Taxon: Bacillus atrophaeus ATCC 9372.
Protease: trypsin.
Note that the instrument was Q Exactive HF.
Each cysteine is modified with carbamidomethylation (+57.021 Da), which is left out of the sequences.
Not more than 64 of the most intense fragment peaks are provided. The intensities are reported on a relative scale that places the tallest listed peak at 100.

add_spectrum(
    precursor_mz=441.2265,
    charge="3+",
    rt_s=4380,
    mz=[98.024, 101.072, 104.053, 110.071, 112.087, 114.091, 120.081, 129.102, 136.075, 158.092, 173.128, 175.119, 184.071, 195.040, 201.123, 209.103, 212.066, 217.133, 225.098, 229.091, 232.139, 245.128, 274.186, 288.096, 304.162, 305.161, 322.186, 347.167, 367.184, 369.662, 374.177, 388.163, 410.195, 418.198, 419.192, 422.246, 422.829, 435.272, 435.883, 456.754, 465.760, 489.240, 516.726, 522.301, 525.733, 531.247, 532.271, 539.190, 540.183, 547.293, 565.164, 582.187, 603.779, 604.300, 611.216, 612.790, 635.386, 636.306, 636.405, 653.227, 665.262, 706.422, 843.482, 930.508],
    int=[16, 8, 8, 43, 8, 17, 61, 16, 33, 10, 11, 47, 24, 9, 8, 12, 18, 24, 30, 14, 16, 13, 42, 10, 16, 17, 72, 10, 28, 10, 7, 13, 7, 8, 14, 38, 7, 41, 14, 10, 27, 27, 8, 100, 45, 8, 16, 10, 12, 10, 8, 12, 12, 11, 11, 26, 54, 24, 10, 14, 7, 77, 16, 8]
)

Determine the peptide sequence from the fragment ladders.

The precursor at m/z 441.2265 with charge 3+ has a neutral mass of 1320.658 Da.

The y ions, taken from the C-terminus, build up from water plus a proton (19.018):
y1 175.119: +156.101 = R
y2 322.186: +147.067 = F
y3 435.272: +113.086 = L/I
y4 522.301: +87.029 = S
y5 635.386: +113.085 = L/I
y6 706.422: +71.036 = A
y7 843.482: +137.060 = H
y8 930.508: +87.026 = S
Delta mass, final y ion to intact peptide (MH+): 391.16 = a gap of unknown composition

That gives [391.16 Da]SHALSLFR; these steps do not settle the rest. Read L as L or I.

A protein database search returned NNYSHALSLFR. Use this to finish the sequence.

NNY accounts for the 391.16 gap (calc. 391.149).
Its calculated mass is 1320.657 Da, and the precursor gives 1320.658.

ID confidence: near certain, 99%
Assignments:
522.301,y4
706.422,y6
322.186,y2
120.081,imm. F
635.386,y5
175.119,y1
110.071,imm. H
435.272,y3
422.246,y7^2
136.075,imm. Y
225.098,internal SH
465.760,y8^2
212.066,b2-NH3
305.161,y2-NH3
843.482,y7
229.091,b2
388.163,internal YSH
209.103,internal HA
173.128,internal LS-CO
158.092,y1-NH3
456.754,y8-H2O^2
547.293,y9^2
201.123,internal LS
930.508,y8
112.087,imm. R-NH3